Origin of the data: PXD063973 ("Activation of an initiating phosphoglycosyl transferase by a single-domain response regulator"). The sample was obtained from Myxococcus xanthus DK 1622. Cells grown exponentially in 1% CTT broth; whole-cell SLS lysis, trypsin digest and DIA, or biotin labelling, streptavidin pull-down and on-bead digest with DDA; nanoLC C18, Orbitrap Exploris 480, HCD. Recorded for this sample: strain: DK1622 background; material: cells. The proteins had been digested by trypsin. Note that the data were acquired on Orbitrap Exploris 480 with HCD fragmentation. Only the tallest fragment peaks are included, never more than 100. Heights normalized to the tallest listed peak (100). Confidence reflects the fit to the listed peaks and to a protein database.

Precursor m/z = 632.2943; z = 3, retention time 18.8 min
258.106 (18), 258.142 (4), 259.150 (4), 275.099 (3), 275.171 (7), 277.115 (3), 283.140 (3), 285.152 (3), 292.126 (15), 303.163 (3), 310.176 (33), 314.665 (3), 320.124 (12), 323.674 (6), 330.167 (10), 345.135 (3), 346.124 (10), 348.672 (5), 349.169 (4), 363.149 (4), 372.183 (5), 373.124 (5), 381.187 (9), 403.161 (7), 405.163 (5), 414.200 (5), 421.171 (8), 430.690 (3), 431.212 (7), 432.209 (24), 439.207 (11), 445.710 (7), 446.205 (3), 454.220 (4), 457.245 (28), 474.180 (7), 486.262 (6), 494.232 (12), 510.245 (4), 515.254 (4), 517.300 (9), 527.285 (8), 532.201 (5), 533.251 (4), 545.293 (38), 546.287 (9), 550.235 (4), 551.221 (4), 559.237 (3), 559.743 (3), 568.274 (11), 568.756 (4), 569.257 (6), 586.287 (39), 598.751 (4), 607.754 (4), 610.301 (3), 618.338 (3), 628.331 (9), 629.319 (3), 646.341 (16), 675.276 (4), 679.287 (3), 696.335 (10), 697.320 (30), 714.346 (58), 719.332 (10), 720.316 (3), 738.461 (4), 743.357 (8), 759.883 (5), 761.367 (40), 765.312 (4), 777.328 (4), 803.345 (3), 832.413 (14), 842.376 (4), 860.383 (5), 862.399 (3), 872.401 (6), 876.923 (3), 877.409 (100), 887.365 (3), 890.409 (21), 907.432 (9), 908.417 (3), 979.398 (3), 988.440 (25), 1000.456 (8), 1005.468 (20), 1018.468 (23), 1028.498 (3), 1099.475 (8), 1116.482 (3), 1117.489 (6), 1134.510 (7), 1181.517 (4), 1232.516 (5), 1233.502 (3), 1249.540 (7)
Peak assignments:
877.409	y6+
714.346	y5+
761.367	b7+
586.287	y4+
545.293	b5+
310.176	y2+
697.320	y5-NH3+
457.245	y3+
988.440	y7-NH3+
432.209	b4+
1018.468	b9+
890.409	b8+
1005.468	y7+
258.106	int EQ
646.341	b6+
494.232	y7-H2O++
568.274	y4-H2O+
439.207	y6++
330.167	int SEI
346.124	int TDE
696.335	y5-H2O+
628.331	b6-H2O+
517.300	a5+
381.187	b7++
743.357	b7-H2O+
527.285	b5-H2O+
421.171	int EQY
1000.456	b9-H2O+
431.212	int SEIT
1134.510	y8+
445.710	b8++
474.180	int TDEQ
1249.540	y9+
403.161	int EQY-H2O
275.171	a3+
569.257	y4-NH3+
872.401	b8-H2O+
323.674	b6++
1117.489	y8-NH3+
414.200	b4-H2O+
348.672	y5-H2O++
1232.516	y9-NH3+
860.383	y6-NH3+
372.183	b7-H2O++
314.665	b6-H2O++
629.319	b6-NH3+
430.690	y6-NH3++
303.163	b3+
Peptide call: SKSEITDEQYQEFYK - high, 99%
Modifications: none; Elemental formula: C84H123N19O31; Calculated mass: 1893.8632 Da; Precursor mass error: -1.1 ppm; Backbone bonds with an ion: 11 of 14; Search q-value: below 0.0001; Organism: Myxococcus xanthus; Residues whose order the peaks leave open: S1-S3, Y14-K15